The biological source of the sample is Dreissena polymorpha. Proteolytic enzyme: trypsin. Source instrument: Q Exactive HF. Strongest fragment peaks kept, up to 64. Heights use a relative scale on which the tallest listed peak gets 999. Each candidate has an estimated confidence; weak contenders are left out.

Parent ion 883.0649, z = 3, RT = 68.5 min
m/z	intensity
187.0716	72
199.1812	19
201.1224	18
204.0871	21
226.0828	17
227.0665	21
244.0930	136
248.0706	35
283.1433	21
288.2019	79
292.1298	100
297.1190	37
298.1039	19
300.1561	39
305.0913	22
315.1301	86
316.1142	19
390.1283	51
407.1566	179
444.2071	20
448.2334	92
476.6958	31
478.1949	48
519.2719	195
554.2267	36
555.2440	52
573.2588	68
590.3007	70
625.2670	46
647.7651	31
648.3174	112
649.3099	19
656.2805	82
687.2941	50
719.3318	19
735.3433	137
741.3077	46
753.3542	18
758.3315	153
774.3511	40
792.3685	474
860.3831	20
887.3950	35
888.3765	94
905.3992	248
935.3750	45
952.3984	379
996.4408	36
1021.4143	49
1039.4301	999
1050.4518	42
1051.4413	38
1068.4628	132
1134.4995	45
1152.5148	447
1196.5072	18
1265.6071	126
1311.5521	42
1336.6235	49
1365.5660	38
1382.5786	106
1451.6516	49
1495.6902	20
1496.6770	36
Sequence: DAEKENAFYQDALLSC[Carbamidomethyl]GSEAC[Carbamidomethyl]LR
Conf.: near certain, 99%
Mods: carbamidomethylation on C16 and carbamidomethylation on C21 | Precursor mass error: +1.5 ppm | Matched intensity: 93% | Backbone bonds with an ion: 20 of 22 | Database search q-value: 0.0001 | Organism: Dreissena polymorpha | Precursor neutral mass: 2646.173 Da
Fragment ions:
- 187.0716: b_2
- 201.1224: LS internal
- 226.0828: EN-H2O internal
- 244.0930: EN internal
- 248.0706: SC[Carbamidomethyl] internal
- 288.2019: y_2
- 292.1298: YQ internal
- 297.1190: ENA-H2O internal
- 298.1039: b_3-H2O
- 300.1561: DAL internal
- 305.0913: SC[Carbamidomethyl]G internal
- 315.1301: ENA internal
- 316.1142: b_3
- 407.1566: YQD internal
- 444.2071: b_4
- 448.2334: y_3
- 476.6958: y_8++
- 478.1949: YQDA internal
- 519.2719: y_4
- 554.2267: FYQD internal
- 555.2440: b_5-H2O
- 573.2588: b_5
- 647.7651: b_11-NH3++
- 648.3174: y_5
- 656.2805: b_11++
- 687.2941: b_6
- 735.3433: y_6
- 741.3077: b_7-NH3
- 758.3315: b_7
- 774.3511: y_7-H2O
- 792.3685: y_7
- 887.3950: b_8-H2O
- 888.3765: b_8-NH3
- 905.3992: b_8
- 935.3750: y_8-NH3
- 952.3984: y_8
- 1021.4143: y_9-H2O
- 1039.4301: y_9
- 1050.4518: b_9-H2O
- 1051.4413: b_9-NH3
- 1068.4628: b_9
- 1134.4995: y_10-H2O
- 1152.5148: y_10
- 1196.5072: b_10
- 1265.6071: y_11
- 1311.5521: b_11
- 1336.6235: y_12
- 1365.5660: b_12-NH3
- 1382.5786: b_12
- 1451.6516: y_13
- 1495.6902: b_13